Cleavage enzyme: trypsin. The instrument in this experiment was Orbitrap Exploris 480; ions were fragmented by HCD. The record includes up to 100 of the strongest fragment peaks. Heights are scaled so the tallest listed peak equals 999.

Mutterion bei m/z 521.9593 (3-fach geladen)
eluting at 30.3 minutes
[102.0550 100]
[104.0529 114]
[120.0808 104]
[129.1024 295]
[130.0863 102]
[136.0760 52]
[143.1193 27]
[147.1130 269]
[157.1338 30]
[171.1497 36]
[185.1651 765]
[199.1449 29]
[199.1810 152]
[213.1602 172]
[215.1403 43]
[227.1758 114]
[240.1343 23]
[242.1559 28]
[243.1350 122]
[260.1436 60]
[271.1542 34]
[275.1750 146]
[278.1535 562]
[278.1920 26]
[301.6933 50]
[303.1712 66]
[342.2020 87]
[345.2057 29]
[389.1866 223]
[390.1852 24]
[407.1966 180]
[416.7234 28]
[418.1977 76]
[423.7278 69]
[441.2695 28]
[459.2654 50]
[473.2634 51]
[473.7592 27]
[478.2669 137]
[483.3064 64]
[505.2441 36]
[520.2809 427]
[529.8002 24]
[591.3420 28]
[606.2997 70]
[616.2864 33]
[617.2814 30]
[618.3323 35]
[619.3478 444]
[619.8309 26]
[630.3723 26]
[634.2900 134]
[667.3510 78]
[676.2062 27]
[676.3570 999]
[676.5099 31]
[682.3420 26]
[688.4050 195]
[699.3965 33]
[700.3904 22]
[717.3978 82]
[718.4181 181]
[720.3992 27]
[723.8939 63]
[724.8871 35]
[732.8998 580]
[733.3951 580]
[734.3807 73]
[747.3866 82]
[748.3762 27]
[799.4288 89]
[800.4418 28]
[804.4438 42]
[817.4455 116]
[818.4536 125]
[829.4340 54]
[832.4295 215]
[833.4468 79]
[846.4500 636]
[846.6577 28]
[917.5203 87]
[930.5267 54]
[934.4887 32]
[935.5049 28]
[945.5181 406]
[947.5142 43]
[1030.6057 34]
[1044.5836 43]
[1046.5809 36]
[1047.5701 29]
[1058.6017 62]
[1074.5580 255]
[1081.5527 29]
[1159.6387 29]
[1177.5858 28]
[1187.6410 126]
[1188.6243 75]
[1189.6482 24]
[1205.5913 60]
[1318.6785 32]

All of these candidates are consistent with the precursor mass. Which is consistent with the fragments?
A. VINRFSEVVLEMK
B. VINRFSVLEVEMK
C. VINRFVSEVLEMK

VINRFSEVVLEMK, option A. Compare the matched b and y ions: 19 for A, 15 for B and 17 for C.

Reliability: very high
Ion assignments:
676.3570 → y11^2
185.1651 → a2
846.4500 → b7
732.8998 → y12^2
733.3951 → y12^2 iso1
278.1535 → y2
619.3478 → y5
520.2809 → y4
945.5181 → b8
129.1024 → y1-H2O
147.1130 → y1
389.1866 → y3-H2O
718.4181 → y6
407.1966 → y3
213.1602 → b2
818.4536 → a7
243.1350 → internal LE
104.0529 → imm M
120.0808 → imm F
130.0863 → y1-NH3
102.0550 → imm E
917.5203 → a8
342.2020 → internal VLE
667.3510 → y11-H2O^2
423.7278 → b7^2
483.3064 → b4
723.8939 → y12-H2O^2
260.1436 → y2-H2O
473.2634 → b8^2
215.1403 → internal LE-CO
1044.5836 → b9
171.1497 → internal VV-CO
271.1542 → internal NR
699.3965 → b6-H2O
934.4887 → y8
199.1449 → internal VV
1081.5527 → y9
441.2695 → internal EVVL
242.1559 → b4^2
630.3723 → b5
Probably mixed in: ILEPLPSFK, charge 2, m/z 522.31; its peaks: b2 227.1758, y4 478.2669, y6 688.4050, y7 817.4455, y8 930.5267